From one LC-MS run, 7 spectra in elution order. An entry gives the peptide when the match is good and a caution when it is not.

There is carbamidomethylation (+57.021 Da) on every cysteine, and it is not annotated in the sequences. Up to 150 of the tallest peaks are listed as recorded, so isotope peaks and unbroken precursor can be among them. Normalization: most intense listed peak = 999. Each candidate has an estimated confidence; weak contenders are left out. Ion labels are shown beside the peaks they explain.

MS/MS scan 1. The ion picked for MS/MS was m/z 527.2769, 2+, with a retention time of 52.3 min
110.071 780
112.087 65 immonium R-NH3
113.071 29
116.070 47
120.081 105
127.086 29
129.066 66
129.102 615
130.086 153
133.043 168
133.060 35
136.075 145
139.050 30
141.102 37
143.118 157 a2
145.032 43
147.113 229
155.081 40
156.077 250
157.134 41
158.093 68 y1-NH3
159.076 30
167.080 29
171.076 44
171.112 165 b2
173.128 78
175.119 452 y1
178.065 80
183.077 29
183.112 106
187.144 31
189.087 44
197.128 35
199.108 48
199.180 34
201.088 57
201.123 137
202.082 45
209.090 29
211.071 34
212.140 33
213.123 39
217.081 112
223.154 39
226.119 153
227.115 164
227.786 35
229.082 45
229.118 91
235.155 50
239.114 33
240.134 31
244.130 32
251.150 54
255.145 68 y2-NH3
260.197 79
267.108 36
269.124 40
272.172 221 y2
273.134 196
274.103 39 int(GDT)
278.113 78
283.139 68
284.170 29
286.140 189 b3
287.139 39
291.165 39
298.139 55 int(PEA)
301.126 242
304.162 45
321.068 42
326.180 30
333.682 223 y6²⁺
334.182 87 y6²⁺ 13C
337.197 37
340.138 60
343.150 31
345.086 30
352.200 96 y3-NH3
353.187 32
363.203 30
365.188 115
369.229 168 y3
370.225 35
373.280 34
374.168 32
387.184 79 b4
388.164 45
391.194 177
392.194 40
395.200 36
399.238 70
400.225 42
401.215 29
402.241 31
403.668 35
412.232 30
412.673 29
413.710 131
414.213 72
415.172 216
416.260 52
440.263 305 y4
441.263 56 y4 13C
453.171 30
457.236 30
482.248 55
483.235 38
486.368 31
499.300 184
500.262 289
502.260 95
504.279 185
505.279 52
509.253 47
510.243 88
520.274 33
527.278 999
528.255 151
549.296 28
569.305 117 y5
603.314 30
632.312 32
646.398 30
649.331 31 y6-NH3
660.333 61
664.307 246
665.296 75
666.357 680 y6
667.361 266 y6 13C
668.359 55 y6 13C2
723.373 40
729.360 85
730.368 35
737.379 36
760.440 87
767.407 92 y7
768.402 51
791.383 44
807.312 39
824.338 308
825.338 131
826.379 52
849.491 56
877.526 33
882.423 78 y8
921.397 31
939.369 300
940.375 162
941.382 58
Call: LGDTPEAPPR via the M+1 peak (prob. 0.99)

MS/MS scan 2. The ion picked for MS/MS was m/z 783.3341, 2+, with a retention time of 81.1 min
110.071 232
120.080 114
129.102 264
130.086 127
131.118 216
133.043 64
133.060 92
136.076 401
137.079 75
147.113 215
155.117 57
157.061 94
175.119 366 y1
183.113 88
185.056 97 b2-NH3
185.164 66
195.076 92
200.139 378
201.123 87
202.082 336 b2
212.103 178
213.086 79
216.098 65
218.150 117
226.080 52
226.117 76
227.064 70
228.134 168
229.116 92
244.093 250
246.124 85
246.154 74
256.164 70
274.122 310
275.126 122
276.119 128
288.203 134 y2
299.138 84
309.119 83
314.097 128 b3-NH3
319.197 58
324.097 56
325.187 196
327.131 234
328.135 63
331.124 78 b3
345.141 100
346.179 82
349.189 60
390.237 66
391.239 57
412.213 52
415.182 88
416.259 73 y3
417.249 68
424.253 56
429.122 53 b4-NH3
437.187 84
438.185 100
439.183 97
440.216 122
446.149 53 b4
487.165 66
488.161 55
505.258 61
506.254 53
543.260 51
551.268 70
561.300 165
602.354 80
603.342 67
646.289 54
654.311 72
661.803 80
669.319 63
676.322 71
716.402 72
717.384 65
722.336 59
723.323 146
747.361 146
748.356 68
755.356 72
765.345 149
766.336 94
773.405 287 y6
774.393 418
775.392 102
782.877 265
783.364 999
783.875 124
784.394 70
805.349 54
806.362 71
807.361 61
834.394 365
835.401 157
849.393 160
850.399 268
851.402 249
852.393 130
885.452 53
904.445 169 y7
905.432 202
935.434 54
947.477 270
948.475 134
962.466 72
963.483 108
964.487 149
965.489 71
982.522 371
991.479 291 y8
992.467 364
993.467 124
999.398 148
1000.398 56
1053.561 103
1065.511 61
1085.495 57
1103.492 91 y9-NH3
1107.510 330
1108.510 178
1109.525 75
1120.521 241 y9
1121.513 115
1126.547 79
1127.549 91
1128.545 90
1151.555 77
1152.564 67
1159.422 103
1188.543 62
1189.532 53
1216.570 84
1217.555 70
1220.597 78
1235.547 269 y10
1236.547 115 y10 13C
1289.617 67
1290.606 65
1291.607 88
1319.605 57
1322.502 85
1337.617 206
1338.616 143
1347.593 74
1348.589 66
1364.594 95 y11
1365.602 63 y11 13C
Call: SNEDQ(+0.98)SMGNWQIR (prob. 0.40) or SNEDQSMGNWQ(+0.98)IR (prob. 0.35) or SNEDQSMGN(+0.98)WQIR (prob. 0.20)
The doubt is over which residue is modified.

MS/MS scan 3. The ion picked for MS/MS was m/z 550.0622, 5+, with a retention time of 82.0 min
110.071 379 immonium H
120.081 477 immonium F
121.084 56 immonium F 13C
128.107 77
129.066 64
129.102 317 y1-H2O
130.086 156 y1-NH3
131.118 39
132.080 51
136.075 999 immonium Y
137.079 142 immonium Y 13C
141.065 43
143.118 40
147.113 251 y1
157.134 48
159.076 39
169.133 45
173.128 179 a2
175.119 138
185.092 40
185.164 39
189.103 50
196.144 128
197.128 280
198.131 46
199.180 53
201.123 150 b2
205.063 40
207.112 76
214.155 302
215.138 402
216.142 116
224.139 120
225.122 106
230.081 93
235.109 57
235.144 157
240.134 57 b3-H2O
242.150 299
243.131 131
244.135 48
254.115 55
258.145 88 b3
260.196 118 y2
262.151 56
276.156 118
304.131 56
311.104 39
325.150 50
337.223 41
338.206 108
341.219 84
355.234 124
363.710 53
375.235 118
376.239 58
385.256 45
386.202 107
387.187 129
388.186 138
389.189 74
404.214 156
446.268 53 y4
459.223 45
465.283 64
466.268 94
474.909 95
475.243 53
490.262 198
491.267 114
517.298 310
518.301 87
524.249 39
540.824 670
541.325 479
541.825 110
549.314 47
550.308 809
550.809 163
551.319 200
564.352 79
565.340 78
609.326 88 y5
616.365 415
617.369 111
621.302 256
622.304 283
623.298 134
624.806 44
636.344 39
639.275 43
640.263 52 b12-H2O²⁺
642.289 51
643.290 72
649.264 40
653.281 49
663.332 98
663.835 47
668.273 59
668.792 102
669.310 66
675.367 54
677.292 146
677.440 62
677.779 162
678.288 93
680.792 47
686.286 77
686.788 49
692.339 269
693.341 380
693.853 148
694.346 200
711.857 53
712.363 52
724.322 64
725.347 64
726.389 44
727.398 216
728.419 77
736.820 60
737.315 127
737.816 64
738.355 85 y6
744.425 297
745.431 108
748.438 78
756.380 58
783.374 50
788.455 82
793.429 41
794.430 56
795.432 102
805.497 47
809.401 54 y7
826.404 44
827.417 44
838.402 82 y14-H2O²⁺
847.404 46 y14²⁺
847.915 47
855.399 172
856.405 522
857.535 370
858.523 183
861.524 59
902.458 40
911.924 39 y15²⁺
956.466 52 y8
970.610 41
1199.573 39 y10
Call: VTGVHEEATEEDIHDKFAEYGEIK (prob. 0.90)

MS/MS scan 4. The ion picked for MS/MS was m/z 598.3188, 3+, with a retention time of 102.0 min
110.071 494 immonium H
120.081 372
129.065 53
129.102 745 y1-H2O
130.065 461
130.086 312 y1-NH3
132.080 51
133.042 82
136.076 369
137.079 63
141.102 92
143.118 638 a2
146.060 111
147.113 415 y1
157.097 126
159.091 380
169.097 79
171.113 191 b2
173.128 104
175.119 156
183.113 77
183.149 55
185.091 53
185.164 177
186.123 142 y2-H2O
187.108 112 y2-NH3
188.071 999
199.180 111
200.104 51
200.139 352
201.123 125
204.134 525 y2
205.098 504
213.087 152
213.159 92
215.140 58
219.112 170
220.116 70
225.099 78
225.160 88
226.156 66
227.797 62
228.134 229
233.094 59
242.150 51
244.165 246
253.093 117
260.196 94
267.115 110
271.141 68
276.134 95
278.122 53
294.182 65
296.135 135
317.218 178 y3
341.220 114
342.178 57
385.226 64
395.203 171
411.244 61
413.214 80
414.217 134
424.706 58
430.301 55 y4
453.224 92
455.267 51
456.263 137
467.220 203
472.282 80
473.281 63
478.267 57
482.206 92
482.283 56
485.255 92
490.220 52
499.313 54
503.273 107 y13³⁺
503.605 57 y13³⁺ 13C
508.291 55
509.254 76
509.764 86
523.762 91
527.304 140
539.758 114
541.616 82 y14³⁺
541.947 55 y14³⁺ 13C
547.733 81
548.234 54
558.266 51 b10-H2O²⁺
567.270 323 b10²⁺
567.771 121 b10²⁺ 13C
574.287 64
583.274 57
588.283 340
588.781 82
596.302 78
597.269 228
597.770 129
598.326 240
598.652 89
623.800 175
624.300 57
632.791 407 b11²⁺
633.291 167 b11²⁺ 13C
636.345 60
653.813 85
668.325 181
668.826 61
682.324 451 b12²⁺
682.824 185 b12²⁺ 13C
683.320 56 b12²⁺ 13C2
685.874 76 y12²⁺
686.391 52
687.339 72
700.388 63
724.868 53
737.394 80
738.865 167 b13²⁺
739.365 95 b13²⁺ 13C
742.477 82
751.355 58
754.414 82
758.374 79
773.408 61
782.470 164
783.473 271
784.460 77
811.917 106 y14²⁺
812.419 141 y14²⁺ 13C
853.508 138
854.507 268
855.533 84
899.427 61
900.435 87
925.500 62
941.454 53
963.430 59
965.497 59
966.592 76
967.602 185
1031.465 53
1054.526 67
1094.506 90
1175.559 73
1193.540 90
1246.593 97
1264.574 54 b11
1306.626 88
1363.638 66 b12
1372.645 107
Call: AVDHENVRPDMVLLGK (prob. 0.99)

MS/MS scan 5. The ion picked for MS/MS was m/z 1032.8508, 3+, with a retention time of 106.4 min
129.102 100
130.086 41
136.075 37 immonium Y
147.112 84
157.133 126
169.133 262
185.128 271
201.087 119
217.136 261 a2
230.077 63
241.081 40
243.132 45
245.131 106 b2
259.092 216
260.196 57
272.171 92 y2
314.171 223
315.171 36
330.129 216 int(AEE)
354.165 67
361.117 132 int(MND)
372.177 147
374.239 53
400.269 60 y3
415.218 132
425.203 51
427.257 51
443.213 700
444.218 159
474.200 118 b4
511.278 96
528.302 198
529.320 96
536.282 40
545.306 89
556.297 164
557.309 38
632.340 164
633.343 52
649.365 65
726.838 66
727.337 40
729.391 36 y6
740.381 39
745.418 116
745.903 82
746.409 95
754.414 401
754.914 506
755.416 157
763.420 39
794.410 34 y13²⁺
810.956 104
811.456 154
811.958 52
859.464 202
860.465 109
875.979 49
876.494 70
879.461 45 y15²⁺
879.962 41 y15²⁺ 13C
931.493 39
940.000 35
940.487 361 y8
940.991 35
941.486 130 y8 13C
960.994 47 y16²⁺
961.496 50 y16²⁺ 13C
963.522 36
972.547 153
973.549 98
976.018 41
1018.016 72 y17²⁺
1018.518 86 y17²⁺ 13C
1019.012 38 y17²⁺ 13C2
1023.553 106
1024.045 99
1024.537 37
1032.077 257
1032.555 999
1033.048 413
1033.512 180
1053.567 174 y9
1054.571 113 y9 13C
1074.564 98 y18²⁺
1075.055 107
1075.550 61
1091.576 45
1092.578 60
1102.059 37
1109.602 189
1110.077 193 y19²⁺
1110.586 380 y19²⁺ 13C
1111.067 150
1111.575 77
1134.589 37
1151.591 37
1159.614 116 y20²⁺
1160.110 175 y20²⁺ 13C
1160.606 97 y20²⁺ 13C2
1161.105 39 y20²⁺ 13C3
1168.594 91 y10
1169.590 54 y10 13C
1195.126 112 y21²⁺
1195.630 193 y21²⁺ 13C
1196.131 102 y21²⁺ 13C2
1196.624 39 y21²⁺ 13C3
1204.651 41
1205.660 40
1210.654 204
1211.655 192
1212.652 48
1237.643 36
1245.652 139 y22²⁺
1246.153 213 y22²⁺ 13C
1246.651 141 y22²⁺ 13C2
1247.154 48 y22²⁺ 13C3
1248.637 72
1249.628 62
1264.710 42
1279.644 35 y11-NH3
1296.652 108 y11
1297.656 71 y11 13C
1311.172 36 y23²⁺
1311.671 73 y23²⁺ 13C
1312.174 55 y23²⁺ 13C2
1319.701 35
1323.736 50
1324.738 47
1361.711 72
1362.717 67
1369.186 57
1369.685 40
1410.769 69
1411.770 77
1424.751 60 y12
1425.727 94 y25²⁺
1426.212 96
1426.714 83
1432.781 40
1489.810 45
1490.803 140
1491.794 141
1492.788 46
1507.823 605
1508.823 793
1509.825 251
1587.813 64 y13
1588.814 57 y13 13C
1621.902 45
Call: LMNDMTAVALNYGIYKQDLPNAEEKPR via the M+2 peak (prob. 0.99)

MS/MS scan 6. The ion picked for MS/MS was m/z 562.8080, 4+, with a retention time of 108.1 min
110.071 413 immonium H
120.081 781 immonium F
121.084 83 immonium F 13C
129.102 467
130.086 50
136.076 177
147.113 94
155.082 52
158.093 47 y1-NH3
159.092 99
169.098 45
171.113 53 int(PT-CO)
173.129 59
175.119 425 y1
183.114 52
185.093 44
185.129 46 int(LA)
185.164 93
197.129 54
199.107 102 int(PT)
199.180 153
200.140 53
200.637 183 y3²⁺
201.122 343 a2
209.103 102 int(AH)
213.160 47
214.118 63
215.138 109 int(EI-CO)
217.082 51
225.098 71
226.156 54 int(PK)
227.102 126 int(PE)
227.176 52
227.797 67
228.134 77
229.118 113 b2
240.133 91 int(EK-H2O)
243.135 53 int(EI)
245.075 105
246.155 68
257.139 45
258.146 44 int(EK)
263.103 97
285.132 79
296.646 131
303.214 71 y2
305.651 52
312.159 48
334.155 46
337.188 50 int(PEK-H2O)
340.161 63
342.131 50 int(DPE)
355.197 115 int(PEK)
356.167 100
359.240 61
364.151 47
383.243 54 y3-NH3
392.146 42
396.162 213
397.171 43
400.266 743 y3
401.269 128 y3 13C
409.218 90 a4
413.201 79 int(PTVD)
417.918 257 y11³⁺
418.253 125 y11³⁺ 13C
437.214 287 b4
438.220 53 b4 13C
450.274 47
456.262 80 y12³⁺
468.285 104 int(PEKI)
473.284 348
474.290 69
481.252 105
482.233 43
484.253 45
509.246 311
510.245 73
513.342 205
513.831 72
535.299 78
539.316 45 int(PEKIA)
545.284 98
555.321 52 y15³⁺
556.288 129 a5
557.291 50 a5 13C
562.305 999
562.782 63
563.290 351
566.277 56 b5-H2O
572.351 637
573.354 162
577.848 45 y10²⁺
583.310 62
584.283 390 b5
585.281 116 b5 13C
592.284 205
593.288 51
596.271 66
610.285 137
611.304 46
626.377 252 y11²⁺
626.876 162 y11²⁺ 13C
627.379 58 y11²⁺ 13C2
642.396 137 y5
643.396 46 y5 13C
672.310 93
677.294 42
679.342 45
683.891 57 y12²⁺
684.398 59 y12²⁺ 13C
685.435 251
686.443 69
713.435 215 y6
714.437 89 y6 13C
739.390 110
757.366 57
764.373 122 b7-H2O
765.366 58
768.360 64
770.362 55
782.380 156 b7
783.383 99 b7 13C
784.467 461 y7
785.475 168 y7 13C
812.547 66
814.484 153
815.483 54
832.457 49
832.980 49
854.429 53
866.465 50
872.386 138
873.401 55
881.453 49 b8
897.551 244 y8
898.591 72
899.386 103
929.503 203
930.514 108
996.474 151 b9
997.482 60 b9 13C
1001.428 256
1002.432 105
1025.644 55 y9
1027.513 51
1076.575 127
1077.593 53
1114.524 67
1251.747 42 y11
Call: DLAHFPTVDPEKIAAEIPKR via the M+1 peak (prob. 0.99)

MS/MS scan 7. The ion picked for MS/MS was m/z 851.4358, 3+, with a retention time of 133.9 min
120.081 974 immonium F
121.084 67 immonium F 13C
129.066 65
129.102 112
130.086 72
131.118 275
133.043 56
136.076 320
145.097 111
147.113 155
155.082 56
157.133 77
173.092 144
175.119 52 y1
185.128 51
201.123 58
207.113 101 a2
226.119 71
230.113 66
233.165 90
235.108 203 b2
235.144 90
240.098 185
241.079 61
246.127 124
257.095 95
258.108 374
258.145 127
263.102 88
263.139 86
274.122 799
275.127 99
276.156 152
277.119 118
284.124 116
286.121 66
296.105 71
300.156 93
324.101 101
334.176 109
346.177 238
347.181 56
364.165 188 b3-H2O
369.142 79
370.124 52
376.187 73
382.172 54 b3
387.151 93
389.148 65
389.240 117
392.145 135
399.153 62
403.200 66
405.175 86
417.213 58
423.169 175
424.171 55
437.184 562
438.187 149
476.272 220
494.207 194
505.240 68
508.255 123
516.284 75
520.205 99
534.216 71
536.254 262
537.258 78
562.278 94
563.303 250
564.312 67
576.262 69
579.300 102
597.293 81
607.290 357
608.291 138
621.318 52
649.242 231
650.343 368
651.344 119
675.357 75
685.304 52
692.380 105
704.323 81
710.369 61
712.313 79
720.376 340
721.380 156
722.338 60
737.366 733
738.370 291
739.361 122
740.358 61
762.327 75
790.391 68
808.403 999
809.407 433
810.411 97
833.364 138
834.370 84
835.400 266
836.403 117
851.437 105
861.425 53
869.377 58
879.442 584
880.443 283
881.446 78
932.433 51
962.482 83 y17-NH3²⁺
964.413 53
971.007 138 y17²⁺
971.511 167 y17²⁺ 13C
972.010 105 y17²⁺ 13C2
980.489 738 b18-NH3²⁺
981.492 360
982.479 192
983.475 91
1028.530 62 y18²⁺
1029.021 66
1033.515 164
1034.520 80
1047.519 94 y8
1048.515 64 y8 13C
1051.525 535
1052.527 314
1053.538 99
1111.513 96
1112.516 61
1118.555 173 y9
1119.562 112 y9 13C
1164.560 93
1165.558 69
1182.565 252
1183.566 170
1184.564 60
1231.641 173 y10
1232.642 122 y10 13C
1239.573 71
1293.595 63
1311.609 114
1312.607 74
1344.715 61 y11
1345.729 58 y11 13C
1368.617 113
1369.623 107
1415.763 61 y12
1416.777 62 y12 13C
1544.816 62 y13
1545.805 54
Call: FSFIDPADIEAIIASEKEVWNR via the M+2 peak (prob. 0.90)

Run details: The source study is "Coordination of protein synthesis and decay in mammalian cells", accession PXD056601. Taxonomy: Mus musculus. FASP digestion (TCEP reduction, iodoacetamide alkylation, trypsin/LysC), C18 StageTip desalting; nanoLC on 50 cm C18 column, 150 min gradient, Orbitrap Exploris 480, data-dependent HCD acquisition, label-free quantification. Peptides were generated by digestion with trypsin. Fragment spectra were generated by HCD and measured on Orbitrap Exploris 480.